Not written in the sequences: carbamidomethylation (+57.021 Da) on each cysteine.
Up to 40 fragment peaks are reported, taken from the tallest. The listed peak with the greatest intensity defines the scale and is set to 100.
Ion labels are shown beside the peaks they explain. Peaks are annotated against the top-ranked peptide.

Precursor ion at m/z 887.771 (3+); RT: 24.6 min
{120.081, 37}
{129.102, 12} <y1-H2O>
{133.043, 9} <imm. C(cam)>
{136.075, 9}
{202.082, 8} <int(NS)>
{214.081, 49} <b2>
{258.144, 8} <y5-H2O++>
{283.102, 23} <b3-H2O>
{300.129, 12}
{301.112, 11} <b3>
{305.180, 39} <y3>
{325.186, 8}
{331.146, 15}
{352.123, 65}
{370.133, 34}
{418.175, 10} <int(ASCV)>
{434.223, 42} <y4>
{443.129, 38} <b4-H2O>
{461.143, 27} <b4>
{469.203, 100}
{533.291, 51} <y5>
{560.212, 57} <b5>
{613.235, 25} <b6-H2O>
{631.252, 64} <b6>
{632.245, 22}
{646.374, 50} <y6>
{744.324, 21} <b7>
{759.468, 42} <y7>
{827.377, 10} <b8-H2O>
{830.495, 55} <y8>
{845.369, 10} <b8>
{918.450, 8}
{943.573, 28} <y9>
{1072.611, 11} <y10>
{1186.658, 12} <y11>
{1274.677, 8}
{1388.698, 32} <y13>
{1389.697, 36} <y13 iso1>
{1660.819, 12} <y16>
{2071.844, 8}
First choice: [Formyl]-NASCVALTGVNSADSNELALLVESAK (90%)
Mods: formylation on the N-terminus | Theoretical neutral mass: 2660.2963 Da | Matched intensity: 71% | Cleavages seen: 18 of 25 | Taxon: Dictyostelium discoideum | Precursor neutral mass: 2660.291 Da | Stretches of unproven order: N1-A2, G9-V10, N11-A13, D14-S15, S24-K26

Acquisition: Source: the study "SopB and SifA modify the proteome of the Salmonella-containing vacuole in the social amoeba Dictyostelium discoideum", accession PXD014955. Species in the dataset: Dictyostelium discoideum and Salmonella enterica subsp. enterica serovar Typhimurium str. 14028S. The sample: fraction: gel slice 7. Peptides were produced with trypsin as the protease. MS/MS on Q Exactive, fragmentation by HCD.